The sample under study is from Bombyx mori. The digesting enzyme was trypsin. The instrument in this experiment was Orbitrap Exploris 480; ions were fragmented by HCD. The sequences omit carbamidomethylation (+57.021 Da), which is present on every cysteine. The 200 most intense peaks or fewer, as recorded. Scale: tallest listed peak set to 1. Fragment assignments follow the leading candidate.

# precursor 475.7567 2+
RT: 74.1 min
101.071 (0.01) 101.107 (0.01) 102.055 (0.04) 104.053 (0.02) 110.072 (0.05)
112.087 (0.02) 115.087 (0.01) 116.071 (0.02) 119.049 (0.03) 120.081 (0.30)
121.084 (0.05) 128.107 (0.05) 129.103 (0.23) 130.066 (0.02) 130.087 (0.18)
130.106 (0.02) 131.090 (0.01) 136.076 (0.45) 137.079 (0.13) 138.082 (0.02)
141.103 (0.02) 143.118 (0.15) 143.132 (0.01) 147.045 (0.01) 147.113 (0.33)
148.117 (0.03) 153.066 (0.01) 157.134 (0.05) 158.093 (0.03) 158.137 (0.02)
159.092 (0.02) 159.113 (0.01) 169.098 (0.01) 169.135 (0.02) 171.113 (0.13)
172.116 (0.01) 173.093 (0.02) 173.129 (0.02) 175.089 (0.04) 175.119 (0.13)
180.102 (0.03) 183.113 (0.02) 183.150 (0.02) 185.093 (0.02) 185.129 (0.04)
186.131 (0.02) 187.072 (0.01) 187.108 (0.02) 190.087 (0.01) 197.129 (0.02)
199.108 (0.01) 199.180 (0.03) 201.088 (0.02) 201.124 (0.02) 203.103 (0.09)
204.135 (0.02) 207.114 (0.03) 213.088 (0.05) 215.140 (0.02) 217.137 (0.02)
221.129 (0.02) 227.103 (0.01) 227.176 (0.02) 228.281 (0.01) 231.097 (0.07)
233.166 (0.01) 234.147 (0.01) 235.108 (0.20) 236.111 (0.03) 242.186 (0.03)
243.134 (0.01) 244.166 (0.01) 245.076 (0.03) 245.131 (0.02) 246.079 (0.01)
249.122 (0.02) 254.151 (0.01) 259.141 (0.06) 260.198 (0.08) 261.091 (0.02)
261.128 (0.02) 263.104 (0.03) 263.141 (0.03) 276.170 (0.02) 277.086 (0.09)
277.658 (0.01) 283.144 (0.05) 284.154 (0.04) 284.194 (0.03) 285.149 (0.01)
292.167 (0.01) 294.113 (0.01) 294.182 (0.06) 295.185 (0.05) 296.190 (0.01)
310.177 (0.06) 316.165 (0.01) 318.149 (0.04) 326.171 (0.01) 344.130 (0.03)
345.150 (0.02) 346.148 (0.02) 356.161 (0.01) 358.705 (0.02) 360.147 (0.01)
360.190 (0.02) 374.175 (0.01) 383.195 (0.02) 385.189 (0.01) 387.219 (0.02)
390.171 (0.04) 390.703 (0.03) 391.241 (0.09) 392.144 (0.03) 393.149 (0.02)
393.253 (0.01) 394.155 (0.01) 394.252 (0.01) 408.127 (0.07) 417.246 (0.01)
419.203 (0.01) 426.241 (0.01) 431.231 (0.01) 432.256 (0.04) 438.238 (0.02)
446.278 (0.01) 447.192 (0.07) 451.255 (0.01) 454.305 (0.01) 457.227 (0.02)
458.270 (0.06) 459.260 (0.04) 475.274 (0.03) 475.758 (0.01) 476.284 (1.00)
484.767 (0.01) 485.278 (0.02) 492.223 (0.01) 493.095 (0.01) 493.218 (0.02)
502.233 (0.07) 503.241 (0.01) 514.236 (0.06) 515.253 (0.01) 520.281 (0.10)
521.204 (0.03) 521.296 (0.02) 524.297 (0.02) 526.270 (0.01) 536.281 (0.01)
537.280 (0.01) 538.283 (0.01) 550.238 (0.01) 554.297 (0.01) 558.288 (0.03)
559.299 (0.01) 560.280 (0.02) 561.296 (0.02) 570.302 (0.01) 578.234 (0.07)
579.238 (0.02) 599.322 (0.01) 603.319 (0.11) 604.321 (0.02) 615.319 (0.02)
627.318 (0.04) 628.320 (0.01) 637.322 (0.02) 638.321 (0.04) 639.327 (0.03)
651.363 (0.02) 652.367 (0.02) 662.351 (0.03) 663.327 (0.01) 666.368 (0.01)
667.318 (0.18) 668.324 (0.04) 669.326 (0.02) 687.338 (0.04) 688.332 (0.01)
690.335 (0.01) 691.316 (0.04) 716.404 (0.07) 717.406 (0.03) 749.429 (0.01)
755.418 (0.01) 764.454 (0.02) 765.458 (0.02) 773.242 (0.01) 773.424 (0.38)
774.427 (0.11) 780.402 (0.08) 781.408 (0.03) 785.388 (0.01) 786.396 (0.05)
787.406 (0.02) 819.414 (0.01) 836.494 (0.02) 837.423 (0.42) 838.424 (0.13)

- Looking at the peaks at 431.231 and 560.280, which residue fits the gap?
  Difference 129.049, in line with glutamate (E) (residue mass 129.043).

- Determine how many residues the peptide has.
  8 residues long.

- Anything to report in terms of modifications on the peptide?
  Yes, the peptide is modified: oxidation on M4.

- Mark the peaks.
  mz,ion
147.11,y1 +K
260.20,y2 +I
391.24,y3 +M
520.28,y4 +E
667.32,y5 +M[Oxidation]
780.40,y6 +L
390.70,y6²⁺
837.42,y7 +G
171.11,b2 +LG
284.19,b3 +L
431.23,b4 +M[Oxidation]
560.28,b5 +E
691.32,b6 +M
129.10,y1-H2O
130.09,y1-NH3
242.19,y2-H2O
603.32,y5-CH4SO
716.40,y6-CH4SO
358.71,y6-CH4SO²⁺
773.42,y7-CH4SO
819.41,y7-H2O
627.32,b6-CH4SO
786.40,b7-H2O
143.12,a2
663.33,a6
475.76,prec²⁺
318.15,GLM[Oxidation] internal
374.18,EMI internal
390.17,LM[Oxidation]E internal
408.13,M[Oxidation]EM internal
447.19,GLM[Oxidation]E internal
101.11,imm. K
102.06,imm. E
104.05,imm. M
130.11,y1-H2O+i
131.09,y1-NH3+i
148.12,y1+i
172.12,b2+i
604.32,y5-CH4SO+i
628.32,b6-CH4SO+i
668.32,y5+i
669.33,y5+2i
717.41,y6-CH4SO+i
774.43,y7-CH4SO+i
781.41,y6+i
787.41,b7-H2O+i
838.42,y7+i

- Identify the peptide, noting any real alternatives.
  1) LGLM[Oxidation]EMIK [almost certain]

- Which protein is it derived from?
  Glycerol-3-phosphate dehydrogenase [NAD(+)] (692517, A0A8R2HLH5), residues 235 to 242; the same sequence is also encoded elsewhere (other genes: 2).